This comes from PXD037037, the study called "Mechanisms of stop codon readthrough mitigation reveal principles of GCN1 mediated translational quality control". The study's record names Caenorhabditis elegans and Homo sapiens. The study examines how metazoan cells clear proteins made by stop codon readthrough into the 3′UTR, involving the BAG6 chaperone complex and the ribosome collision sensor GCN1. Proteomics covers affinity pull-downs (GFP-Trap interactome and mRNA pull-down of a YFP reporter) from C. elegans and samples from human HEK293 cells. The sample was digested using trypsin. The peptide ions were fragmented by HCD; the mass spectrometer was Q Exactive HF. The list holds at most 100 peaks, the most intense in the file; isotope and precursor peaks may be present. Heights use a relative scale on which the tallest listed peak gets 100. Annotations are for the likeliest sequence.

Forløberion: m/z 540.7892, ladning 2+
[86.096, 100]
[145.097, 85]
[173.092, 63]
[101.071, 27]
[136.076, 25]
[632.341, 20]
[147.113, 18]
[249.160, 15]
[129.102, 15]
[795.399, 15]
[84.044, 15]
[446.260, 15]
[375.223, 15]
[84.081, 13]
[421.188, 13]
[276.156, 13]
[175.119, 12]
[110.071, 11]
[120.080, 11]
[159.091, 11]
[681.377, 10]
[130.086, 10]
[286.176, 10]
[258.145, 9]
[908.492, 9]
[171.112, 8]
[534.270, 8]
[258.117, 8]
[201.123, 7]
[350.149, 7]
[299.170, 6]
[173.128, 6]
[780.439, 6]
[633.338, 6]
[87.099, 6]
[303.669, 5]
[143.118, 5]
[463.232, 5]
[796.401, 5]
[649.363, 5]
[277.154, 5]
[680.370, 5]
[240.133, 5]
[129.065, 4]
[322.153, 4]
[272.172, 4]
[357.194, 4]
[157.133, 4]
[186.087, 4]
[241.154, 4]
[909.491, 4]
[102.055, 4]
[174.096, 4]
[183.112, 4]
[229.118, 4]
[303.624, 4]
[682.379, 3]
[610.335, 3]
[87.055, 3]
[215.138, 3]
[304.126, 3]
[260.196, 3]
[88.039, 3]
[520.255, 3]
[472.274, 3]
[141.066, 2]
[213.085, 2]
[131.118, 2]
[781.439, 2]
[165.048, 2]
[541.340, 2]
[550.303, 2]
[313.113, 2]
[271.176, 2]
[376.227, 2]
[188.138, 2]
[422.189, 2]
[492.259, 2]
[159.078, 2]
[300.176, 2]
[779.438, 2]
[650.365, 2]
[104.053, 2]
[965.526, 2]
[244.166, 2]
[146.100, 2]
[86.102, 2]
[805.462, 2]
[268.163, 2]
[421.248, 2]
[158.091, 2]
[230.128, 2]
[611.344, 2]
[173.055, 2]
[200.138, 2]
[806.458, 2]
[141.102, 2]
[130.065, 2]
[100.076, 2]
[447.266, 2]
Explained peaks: y1 = 147.113, y2 = 276.156, y3 = 375.223, y4 = 446.260, y5 = 632.341, y6 = 795.399, y7 = 908.492, b2 = 173.092, b3 = 286.176, y1-H2O = 129.102, y1-NH3 = 130.086, y2-H2O = 258.145, b3-H2O = 268.163, a2 = 145.097, internal AV-CO = 143.118, internal AV = 171.112, internal VE-CO = 201.123, internal VE = 229.118, internal LY-CO = 249.160, internal LY = 277.154, internal YW-CO = 322.153, internal YW = 350.149, internal WAV = 357.194, internal YWA = 421.188, internal LYW = 463.232, internal YWAV = 520.255, internal ALYW = 534.270, E-H2O immonium = 84.044, K-NH3 immonium = 84.081, L/I immonium = 86.096, E immonium = 102.055, Y immonium = 136.076, W immonium = 159.091, L/I immonium+i = 87.099, a2+i = 146.100, b2+i = 174.096, y3+i = 376.227, internal YWA+i = 422.189, y4+i = 447.266, y6+i = 796.401, y7+i = 909.491
Top hit: TALYWAVEK [99%]
Chemical formula: C52H77N11O14
Theoretical neutral mass: 1079.5651 Da
Precursor mass error: -1.2 ppm
Intensity explained: 71%
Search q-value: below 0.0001
Species: Homo sapiens
Order taken from the database: T1-A2